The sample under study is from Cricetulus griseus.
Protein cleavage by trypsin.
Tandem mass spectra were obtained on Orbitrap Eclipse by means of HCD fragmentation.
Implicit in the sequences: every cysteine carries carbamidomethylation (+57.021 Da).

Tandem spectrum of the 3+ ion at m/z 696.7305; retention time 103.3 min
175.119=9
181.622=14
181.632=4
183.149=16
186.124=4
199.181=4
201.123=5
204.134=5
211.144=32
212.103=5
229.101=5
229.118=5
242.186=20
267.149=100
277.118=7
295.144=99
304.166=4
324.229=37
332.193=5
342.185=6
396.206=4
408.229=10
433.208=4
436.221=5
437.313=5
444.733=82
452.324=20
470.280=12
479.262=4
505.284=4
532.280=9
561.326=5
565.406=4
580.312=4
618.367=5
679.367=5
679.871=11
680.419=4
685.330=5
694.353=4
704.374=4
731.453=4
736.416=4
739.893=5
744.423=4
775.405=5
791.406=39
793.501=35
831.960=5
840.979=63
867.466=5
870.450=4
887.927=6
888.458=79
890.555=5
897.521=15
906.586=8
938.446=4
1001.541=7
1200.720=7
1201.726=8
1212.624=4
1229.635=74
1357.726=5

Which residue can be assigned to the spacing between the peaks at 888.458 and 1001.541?
Between the peaks lies a gap of 113.083, matching leucine or isoleucine (L/I), for which the residue mass is 113.084.

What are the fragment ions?
204.134 (y2 +GK), 332.193 (y3 +Q), 479.262 (y4 +F), 580.312 (y5 +T), 694.353 (y6 +N), 791.406 (y7 +P), 396.206 (y7++), 888.458 (y8 +P), 444.733 (y8++), 1001.541 (y9 +L), 1229.635 (y11 +PM), 1357.726 (y12 +K), 679.367 (y12++), 840.979 (y15++ +PLL), 897.521 (y16++ +L), 295.144 (b2 +FF), 408.229 (b3 +L), 505.284 (b4 +P), 618.367 (b5 +L), 731.453 (b6 +L), 1200.720 (b10), 186.124 (y2-H2O), 870.450 (y8-H2O), 436.221 (y8-NH3++), 267.149 (a2), 183.149 (int. LP-CO), 211.144 (int. LP), 212.103 (int. PN), 229.101 (int. PM), 242.186 (int. LK), 324.229 (int. LPL), 342.185 (int. PML), 437.313 (int. LPLL), 452.324 (int. PLLK), 470.280 (int. LKPM), 680.419 (int. PLLKPM), 685.330 (int. PPNTFQ), 1201.726 (b10 iso1)

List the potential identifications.
FFLPLLKPMLPPNTFQGK, 99%